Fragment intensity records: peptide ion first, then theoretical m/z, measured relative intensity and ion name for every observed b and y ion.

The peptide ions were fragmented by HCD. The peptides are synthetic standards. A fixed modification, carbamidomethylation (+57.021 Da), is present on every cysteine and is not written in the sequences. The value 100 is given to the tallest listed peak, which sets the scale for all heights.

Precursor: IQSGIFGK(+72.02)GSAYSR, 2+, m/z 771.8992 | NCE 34
175.119 [100] = y1
242.150 [10] = b2
329.182 [7] = b3
386.203 [51] = b4
499.287 [52] = b5
583.283 [10] = y5
646.356 [12] = b6
703.377 [28] = b7
1281.647 [13] = b12
1301.648 [7] = y12

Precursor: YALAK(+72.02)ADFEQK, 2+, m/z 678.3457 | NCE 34
147.113 [24] = y1
235.108 [59] = b2
348.192 [12] = b3
369.177 [9] = y6^2
419.229 [5] = b4
551.282 [13] = y4
605.293 [3] = b10^2
937.463 [92] = y7
1008.500 [100] = y8
1121.584 [34] = y9

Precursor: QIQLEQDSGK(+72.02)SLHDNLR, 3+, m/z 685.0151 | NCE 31
175.119 [100] = y1
242.150 [59] = b2
288.203 [7] = y2
327.670 [4] = y5^2
370.208 [18] = b3
402.246 [29] = y3
427.728 [2] = y7^2
483.293 [1] = b4
527.786 [7] = y8^2
599.812 [43] = y10^2
612.335 [3] = b5
654.332 [46] = y5
657.326 [66] = y11^2
721.355 [23] = y12^2
767.416 [8] = y6
785.876 [16] = y13^2
842.418 [44] = y14^2
854.448 [33] = y7
906.448 [16] = y15^2
942.453 [5] = b8
962.990 [8] = y16^2
1054.564 [5] = y8
1111.585 [17] = y9
1198.617 [22] = y10
1286.622 [4] = b11
1313.644 [4] = y11
1441.703 [4] = y12

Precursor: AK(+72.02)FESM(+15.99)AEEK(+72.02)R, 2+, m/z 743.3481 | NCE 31
175.119 [39] = y1
272.160 [100] = b2
318.155 [1] = b5^2
375.235 [11] = y2
419.229 [21] = b3
426.200 [5] = y6^2
469.716 [2] = y7^2
504.278 [14] = y3
548.271 [5] = b4
607.772 [4] = y9^2
633.320 [15] = y4
635.304 [4] = b5
656.292 [2] = b10^2
704.357 [20] = y5
707.830 [7] = y10^2
782.339 [1] = b6
851.393 [12] = y6
853.376 [4] = b7
938.425 [18] = y7
982.419 [1] = b8
1067.467 [17] = y8
1214.536 [50] = y9